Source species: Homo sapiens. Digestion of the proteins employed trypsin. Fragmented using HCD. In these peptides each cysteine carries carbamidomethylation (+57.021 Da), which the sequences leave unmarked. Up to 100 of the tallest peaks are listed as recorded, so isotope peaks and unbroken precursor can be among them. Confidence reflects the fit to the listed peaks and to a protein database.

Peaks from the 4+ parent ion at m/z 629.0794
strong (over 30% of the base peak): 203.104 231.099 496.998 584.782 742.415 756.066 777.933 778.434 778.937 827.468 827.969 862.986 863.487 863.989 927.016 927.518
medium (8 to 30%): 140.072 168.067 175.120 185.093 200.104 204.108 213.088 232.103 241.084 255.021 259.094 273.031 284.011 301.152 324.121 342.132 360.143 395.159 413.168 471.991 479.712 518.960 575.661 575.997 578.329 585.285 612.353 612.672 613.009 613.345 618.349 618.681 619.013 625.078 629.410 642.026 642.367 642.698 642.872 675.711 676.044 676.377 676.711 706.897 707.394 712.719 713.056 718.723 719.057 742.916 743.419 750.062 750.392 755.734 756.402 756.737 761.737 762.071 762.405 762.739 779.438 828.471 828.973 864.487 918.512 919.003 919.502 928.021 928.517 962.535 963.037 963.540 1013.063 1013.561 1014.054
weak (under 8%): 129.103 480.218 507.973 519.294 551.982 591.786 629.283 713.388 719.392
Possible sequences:
- TEEETAQAVAAEKWSHLSLTRR | very high
Calculated monoisotopic mass: 2512.2670 Da
Precursor mass error: +8.5 ppm
Cleavages seen: 12 of 21
Protein's organism: Homo sapiens
Labelled peaks:
| m/z | ion |
|---|---|
| 175.12 | y1 |
| 200.10 | int(AQ) |
| 203.10 | a2 |
| 204.11 | a2 iso1 |
| 213.09 | b2-H2O |
| 231.10 | b2 |
| 232.10 | b2 iso1 |
| 241.08 | int(EE-H2O) |
| 259.09 | int(EE) |
| 301.15 | int(TAQ) |
| 342.13 | b3-H2O |
| 360.14 | b3 |
| 518.96 | y13+++ |
| 519.29 | y13+++ iso1 |
| 551.98 | y14+++ |
| 575.66 | y15+++ |
| 576.00 | y15+++ iso1 |
| 578.33 | y9++ |
| 618.35 | y16+++ |
| 618.68 | y16+++ iso1 |
| 619.01 | y16+++ iso2 |
| 642.03 | y17+++ |
| 675.71 | y18+++ |
| 676.04 | y18+++ iso1 |
| 676.38 | y18+++ iso2 |
| 676.71 | y18+++ iso3 |
| 706.90 | y11++ |
| 707.39 | y11++ iso1 |
| 718.72 | y19+++ |
| 719.06 | y19+++ iso1 |
| 719.39 | y19+++ iso2 |
| 742.42 | y12++ |
| 742.92 | y12++ iso1 |
| 743.42 | y12++ iso2 |
| 761.74 | y20+++ |
| 762.07 | y20+++ iso1 |
| 762.41 | y20+++ iso2 |
| 762.74 | y20+++ iso3 |
| 777.93 | y13++ |
| 778.43 | y13++ iso1 |
| 778.94 | y13++ iso2 |
| 779.44 | y13++ iso3 |
| 827.47 | y14++ |
| 827.97 | y14++ iso1 |
| 828.47 | y14++ iso2 |
| 828.97 | y14++ iso3 |
| 862.99 | y15++ |
| 863.49 | y15++ iso1 |
| 863.99 | y15++ iso2 |
| 864.49 | y15++ iso3 |
| 918.51 | y16-NH3++ |
| 927.02 | y16++ |
| 927.52 | y16++ iso1 |
| 928.02 | y16++ iso2 |
| 928.52 | y16++ iso3 |
| 962.54 | y17++ |
| 963.04 | y17++ iso1 |
| 963.54 | y17++ iso2 |
| 1013.06 | y18++ |
| 1013.56 | y18++ iso1 |
| 1014.05 | y18++ iso2 |